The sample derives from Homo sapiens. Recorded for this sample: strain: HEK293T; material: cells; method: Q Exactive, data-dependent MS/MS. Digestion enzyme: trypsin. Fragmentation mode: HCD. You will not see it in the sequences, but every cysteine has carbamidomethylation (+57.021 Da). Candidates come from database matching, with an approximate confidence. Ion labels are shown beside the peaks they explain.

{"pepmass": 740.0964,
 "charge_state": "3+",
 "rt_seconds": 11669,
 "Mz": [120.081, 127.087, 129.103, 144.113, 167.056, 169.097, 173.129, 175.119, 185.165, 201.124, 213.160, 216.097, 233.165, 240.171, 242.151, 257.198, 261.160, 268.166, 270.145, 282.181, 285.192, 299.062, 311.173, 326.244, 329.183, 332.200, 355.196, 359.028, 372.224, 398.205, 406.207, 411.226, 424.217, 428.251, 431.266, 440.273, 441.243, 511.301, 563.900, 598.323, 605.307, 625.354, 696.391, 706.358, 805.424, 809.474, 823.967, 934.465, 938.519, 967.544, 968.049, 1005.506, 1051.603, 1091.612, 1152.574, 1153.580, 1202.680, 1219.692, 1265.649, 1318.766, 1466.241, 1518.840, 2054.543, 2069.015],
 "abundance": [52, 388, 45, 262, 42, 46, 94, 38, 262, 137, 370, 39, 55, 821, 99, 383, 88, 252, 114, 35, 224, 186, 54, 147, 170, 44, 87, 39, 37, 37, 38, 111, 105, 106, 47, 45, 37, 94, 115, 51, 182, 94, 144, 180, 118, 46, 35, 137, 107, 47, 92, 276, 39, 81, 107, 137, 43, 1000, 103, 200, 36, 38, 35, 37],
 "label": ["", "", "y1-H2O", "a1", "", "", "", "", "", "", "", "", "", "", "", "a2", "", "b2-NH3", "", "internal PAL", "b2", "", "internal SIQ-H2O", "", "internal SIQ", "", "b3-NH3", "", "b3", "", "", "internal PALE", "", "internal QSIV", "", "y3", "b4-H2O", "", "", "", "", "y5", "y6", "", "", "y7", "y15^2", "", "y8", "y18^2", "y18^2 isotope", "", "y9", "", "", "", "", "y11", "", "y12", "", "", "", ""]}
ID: (+43.01)-KISSIQSIVPALEIANAHRK
Certainty: good, 95%
Share of listed intensity explained: 42% | From protein: 60 kDa heat shock protein, mitochondrial (HSPD1, P10809) | Location: 250-269 | Organism: Homo sapiens | Precursor neutral mass: 2217.267 Da | Order not shown by the fragments: K1-I2, S4-I5, Q6-I8, P10-A11, N16-A17, H18-K20